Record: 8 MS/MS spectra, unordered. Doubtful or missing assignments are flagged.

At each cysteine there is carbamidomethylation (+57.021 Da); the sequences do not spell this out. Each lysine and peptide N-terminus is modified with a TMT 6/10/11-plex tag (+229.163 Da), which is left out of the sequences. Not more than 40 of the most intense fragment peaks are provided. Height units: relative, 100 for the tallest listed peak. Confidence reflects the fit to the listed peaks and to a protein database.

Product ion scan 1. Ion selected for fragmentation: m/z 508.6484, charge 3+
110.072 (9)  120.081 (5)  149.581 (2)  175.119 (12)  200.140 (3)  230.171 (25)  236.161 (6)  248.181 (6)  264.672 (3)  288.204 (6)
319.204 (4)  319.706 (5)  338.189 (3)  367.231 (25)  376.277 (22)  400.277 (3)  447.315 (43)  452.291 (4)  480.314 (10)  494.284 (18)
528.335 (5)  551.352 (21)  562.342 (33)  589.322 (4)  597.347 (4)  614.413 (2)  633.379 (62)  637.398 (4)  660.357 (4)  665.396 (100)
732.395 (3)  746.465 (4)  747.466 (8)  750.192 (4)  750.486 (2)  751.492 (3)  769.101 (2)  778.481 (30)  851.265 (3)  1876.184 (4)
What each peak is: 376.28: y1, 447.32: y2, 562.34: y3, 633.38: y4, 746.47: y5, 367.23: b1, 480.31: b2, 551.35: b3, 665.40: b4, 778.48: b5, 637.40: a4, 750.49: a5, 110.07: imm H, 230.17: intact tag
Proposed peptides:
#1 HIANLLAN[Deamidated]AK | 99%
Chemical formula: C63[13C]8H120N16[15N]2O18
Calculated monoisotopic mass: 1522.9237 Da
Matched intensity: 76%
Organism: Mus musculus

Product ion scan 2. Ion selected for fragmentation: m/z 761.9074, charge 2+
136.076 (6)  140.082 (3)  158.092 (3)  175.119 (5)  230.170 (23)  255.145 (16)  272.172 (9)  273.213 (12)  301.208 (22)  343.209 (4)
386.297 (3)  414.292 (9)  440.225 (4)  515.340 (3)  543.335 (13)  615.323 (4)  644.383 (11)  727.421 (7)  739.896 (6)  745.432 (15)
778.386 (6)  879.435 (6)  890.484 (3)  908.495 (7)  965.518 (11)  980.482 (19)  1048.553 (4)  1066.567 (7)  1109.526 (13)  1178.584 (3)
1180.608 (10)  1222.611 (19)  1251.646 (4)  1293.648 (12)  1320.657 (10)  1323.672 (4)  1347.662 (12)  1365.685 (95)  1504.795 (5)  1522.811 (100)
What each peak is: 175.12: y1, 272.17: y2, 343.21: y3, 615.32: y6, 778.39: y7, 879.44: y8, 440.23: y8++, 980.48: y9, 1109.53: y10, 1222.61: y11, 301.21: b1, 414.29: b2, 543.34: b3, 644.38: b4, 745.43: b5, 908.50: b6, 965.52: b7, 1066.57: b8, 1180.61: b9, 1251.65: b10, 158.09: y1-NH3, 255.15: y2-NH3, 727.42: b5-H2O, 890.48: b6-H2O, 1048.55: b8-H2O, 273.21: a1, 386.30: a2, 515.34: a3, 1522.81: precursor, 136.08: imm Y, 230.17: intact tag
Proposed peptides:
#1 ALQ[Deamidated]TTYGTNAPR | 99%
Chemical formula: C63[13C]4H108N17[15N]O22
Calculated monoisotopic mass: 1521.7990 Da
Matched intensity: 72%
Organism: Mus musculus

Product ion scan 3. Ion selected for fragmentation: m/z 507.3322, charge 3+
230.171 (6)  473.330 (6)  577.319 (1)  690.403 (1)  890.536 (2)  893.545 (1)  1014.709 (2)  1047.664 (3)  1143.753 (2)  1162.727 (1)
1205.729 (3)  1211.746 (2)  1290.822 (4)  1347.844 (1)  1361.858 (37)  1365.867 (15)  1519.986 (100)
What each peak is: 473.33: y2, 1014.71: y5, 1143.75: y6, 577.32: b3, 690.40: b4, 1047.66: b5, 1519.99: precursor, 230.17: intact tag
Proposed peptides:
#1 FQ[Deamidated]ALKPK | 90%
Chemical formula: C64[13C]12H125N12[15N]3O16
Calculated monoisotopic mass: 1518.9742 Da
Matched intensity: 64%
Organism: Mus musculus

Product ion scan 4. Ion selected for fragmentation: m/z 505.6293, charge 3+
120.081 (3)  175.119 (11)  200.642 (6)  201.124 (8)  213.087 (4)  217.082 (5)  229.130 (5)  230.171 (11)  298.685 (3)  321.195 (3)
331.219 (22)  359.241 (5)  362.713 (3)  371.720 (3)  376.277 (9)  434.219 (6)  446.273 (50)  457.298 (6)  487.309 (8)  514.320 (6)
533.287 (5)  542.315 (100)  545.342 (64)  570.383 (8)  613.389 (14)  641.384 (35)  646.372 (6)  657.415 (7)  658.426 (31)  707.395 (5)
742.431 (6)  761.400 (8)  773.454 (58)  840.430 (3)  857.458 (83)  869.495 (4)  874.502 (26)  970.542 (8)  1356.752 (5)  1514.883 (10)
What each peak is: 175.12: y1, 359.24: y3, 446.27: y4, 545.34: y5, 658.43: y6, 773.45: y7, 874.50: y8, 331.22: b1, 542.32: b3, 641.38: b4, 742.43: b5, 857.46: b6, 970.54: b7, 229.13: y2-NH3, 840.43: b6-NH3, 514.32: a3, 613.39: a4, 1514.88: precursor, 201.12: int VT, 217.08: int TD, 230.17: intact tag
Proposed peptides:
#1 TPNVTDIVSIAR | 99%
Chemical formula: C63[13C]4H116N17[15N]O21
Calculated monoisotopic mass: 1513.8667 Da
Matched intensity: 85%
Organism: Mus musculus

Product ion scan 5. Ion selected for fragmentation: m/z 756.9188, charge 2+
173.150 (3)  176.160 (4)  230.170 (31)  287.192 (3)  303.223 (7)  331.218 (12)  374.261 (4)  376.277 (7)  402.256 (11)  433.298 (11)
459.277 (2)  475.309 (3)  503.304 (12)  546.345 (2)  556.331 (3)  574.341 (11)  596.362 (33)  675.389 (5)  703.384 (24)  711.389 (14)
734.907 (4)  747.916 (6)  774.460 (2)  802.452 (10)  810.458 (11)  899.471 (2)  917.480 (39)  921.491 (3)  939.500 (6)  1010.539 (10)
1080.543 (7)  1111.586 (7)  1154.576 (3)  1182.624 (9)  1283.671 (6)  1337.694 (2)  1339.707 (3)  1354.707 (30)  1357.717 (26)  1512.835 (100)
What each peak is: 376.28: y1, 433.30: y2, 596.36: y3, 711.39: y4, 810.46: y5, 939.50: y6, 1010.54: y7, 1111.59: y8, 1182.62: y9, 331.22: b1, 402.26: b2, 503.30: b3, 574.34: b4, 703.38: b5, 802.45: b6, 917.48: b7, 1080.54: b8, 921.49: y6-H2O, 556.33: b4-H2O, 899.47: b7-H2O, 303.22: a1, 374.26: a2, 475.31: a3, 546.35: a4, 675.39: a5, 774.46: a6, 747.92: precursor-H2O++, 1512.84: precursor, 230.17: intact tag
Proposed peptides:
#1 TATAEVDYGK | 99%
Chemical formula: C61[13C]8H111N13[15N]2O22
Calculated monoisotopic mass: 1511.8237 Da
Matched intensity: 82%
Organism: Mus musculus

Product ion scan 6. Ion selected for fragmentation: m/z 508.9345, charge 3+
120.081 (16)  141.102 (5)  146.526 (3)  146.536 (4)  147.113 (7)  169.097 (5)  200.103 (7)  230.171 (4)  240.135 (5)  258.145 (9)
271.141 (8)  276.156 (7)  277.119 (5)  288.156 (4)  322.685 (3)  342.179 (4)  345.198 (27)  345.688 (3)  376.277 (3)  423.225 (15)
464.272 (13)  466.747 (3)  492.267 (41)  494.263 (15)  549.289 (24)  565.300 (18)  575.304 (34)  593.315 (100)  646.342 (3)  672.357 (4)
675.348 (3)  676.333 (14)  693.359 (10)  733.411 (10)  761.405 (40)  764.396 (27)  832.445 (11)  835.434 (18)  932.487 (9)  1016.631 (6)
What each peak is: -
Proposed peptides: not identified

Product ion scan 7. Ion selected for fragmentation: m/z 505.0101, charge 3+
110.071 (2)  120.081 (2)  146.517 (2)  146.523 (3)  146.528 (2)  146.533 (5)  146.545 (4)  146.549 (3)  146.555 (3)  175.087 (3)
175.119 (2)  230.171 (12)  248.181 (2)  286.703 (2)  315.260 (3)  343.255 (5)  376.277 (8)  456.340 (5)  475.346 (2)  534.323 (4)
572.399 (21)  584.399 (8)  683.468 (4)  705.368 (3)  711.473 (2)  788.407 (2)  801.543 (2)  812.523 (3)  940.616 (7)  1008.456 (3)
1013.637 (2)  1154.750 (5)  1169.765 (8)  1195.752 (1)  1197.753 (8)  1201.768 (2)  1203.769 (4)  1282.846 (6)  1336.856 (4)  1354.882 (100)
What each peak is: 376.28: y1, 475.35: y2, 572.40: y3, 286.70: y3++, 1169.77: y8, 343.26: b1, 456.34: b2, 584.40: b3, 683.47: b4, 940.62: b6, 711.47: y4-NH3, 812.52: y5-NH3, 315.26: a1, 230.17: intact tag
Proposed peptides:
#1 ILQVTRPVK as its M+1 isotope | 90%
Chemical formula: C64[13C]8H128N16[15N]2O16
Calculated monoisotopic mass: 1510.9965 Da
Matched intensity: 34%
Organism: Mus musculus

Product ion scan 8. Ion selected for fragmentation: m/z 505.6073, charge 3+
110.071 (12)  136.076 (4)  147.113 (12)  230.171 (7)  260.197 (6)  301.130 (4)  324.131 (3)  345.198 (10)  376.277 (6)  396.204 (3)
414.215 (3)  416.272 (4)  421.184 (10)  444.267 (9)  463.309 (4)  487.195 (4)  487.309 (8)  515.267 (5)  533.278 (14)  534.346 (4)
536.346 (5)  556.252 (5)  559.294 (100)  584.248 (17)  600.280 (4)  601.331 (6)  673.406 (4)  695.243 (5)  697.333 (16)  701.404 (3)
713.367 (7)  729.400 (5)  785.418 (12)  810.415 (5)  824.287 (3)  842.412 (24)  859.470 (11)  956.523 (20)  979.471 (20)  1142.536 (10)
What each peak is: 601.33: y5, 785.42: y7, 533.28: b3, 729.40: b5, 515.27: b3-H2O, 701.40: a5, 230.17: intact tag
Proposed peptides:
#1 ESSPVPSPTLDR as its M+1 isotope | 55%

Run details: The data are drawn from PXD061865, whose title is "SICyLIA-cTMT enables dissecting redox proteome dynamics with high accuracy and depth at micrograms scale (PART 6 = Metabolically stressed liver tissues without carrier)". Sampled organism(s): Mus musculus. Liver lysed in SDS buffer with light IAA; reversible oxidations reduced with DTT and alkylated with heavy IAA; TCA precipitation, Lys-C/trypsin digestion, TMT labelling, high-pH reverse-phase fractionation, nano-LC-MS/MS on Orbitrap Fusion Lumos; MaxQuant. Recorded for this sample: strain: C57BL/6J background; material: liver; tmt channels: wild type and ob/ob mouse livers. The proteins had been digested by trypsin. The measurements were made on Orbitrap Fusion Lumos. The software merged each recognised isotope cluster into one peak at charge 1.